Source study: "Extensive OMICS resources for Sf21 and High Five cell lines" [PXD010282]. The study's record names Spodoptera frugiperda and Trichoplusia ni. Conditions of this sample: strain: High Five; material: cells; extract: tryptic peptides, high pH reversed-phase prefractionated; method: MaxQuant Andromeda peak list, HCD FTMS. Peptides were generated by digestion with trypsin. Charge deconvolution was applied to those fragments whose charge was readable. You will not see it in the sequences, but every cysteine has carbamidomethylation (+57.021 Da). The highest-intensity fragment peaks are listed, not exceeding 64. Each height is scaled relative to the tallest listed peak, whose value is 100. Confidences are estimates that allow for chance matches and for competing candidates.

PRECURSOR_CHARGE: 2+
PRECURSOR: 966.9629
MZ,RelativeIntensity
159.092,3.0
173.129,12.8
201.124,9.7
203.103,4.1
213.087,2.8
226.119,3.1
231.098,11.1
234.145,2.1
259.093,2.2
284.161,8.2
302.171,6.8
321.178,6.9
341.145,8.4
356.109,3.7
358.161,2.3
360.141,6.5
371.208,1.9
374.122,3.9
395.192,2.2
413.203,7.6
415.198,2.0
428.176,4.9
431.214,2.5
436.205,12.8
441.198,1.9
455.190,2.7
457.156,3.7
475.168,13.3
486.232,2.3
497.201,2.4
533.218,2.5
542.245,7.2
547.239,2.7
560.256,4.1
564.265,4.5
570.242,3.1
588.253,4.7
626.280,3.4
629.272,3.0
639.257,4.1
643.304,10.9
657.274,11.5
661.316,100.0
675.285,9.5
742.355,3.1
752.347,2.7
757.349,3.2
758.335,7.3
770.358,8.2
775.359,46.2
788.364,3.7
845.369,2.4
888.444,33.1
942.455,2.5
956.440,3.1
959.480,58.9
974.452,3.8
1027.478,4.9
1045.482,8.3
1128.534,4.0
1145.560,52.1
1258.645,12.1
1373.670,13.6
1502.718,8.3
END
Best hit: SLTEEDLWALNPQDSSK, confident
Mods: none
Calculated monoisotopic mass: 1931.9113 Da
Precursor mass error: -0.0 ppm
Cleavages seen: 14 of 16
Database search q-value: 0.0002
Source protein: ABC-type glutathione-S-conjugate transporter (LOC113497341, A0A7E5VWF1)
Residues: 237-253
Precursor neutral mass: 1931.911 Da
Peaks accounted for: 661.316 = y(6), 959.480 = y(9), 1145.560 = y(10), 775.359 = y(7), 888.444 = y(8), 1373.670 = y(12), 475.168 = internal TEED, 173.129 = a(2), 436.205 = y(4), 1258.645 = y(11), 657.274 = b(6)-18, 231.098 = internal TE, 643.304 = y(6)-18, 201.124 = b(2), 675.285 = b(6), 341.145 = internal PQD, 1045.482 = b(9), 1502.718 = y(13), 770.358 = b(7)-18, 284.161 = b(3)-18, 413.203 = b(4)-18, 758.335 = y(7)-17, 542.245 = b(5)-18, 321.178 = y(3), 302.171 = b(3), 360.141 = internal TEE, 1027.478 = b(9)-18, 428.176 = internal PQDS, 564.265 = y(5), 560.256 = b(5), 203.103 = internal TE-28, 1128.534 = y(10)-17, 374.122 = internal EED, 974.452 = b(8), 788.364 = b(7), 356.109 = internal EED-18, 757.349 = y(7)-18, 226.119 = internal PQ, 956.440 = b(8)-18, 159.092 = imm. W, 213.087 = internal TE-18, 547.239 = y(5)-17, 455.190 = internal NPQD, 431.214 = b(4), 942.455 = y(9)-17, 358.161 = internal EDL, 486.232 = internal DLWA, 259.093 = internal EE, 234.145 = y(2), 415.198 = internal DLW, 371.208 = internal LWA